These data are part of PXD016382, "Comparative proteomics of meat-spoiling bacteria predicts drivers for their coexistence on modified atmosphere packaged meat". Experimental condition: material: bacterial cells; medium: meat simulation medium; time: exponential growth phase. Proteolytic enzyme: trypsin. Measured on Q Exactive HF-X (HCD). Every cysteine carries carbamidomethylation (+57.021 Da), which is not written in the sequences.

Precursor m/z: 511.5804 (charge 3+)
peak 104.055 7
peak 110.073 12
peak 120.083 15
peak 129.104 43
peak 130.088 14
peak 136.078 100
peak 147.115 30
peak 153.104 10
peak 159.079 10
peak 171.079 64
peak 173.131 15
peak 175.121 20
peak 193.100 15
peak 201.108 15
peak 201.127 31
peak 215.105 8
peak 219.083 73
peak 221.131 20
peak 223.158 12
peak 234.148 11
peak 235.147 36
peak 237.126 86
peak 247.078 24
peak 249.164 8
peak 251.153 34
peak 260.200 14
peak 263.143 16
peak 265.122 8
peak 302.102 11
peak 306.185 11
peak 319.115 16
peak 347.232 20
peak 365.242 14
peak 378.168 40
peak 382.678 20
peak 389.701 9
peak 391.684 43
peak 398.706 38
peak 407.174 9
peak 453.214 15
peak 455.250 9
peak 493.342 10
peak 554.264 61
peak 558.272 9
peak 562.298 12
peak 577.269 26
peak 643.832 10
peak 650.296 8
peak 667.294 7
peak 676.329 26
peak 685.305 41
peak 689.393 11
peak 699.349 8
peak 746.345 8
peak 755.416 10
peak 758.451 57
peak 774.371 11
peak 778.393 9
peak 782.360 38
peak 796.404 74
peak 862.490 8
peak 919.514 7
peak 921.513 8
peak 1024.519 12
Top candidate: DMYVDIPGHDKDK
Probability: 99%
Elemental formula: C66H101N17O23S; Matched intensity: 39%; Cleavages seen: 7 of 12; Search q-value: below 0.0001; Neutral mass: 1531.719 Da
Interpreted peaks: 147.12 [y1]; 699.35 [y6]; 796.40 [y7]; 398.71 [y7^2+]; 455.25 [y8^2+]; 1024.52 [y9]; 562.30 [y10^2+]; 643.83 [y11^2+]; 247.08 [b2]; 129.10 [y1-H2O]; 130.09 [y1-NH3]; 778.39 [y7-H2O]; 389.70 [y7-H2O^2+]; 685.31 [b12-NH3^2+]; 219.08 [a2]; 378.17 [internal YVD]; 407.17 [internal PGHD]; 650.30 [internal PGHDKD]; 104.06 [immonium M]; 110.07 [immonium H]; 136.08 [immonium Y]